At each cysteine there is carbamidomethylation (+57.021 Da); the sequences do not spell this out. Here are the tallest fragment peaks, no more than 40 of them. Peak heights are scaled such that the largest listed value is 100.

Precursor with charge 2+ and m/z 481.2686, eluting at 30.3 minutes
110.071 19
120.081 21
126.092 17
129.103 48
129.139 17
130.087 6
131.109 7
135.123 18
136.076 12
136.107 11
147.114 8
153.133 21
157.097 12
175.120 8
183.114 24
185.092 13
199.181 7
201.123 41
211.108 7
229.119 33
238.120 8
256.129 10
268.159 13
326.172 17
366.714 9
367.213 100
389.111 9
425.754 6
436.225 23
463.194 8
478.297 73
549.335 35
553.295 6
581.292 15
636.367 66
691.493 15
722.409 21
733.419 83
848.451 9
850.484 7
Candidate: IDPSAPLDK[Label:13C(6)] - secure, 99%
Formula: C36[13C]6H70N10O15; Matched intensity: 67%; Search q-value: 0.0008; Species: Mus musculus; Residues whose order the peaks leave open: none
Ions assigned: 135.123 is y1-H2O+; 136.107 is y1-NH3+; 153.133 is y1+; 157.097 is int PS-CO; 185.092 is int PS; 201.123 is a2+; 211.108 is b2-H2O+; 229.119 is b2+; 238.120 is int PSA-H2O; 256.129 is int PSA; 268.159 is y2+; 326.172 is b3+; 367.213 is y7++; 478.297 is y4+; 549.335 is y5+; 553.295 is a6+; 581.292 is b6+; 636.367 is y6+; 733.419 is y7+; 848.451 is y8+

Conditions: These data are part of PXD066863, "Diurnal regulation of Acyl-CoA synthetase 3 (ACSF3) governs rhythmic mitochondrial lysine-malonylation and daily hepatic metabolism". Organism of origin: Mus musculus. Sample details: material: liver; genotype: Acsf3 knockdown (sh-Acsf3); time: 21 hour; extract: anti-malonyl-lysine antibody enrichment; spike-in: heavy SILAC liver reference mix. enzyme=trypsin. Mass spectrometer: Orbitrap Exploris 480. Fragmentation method: HCD.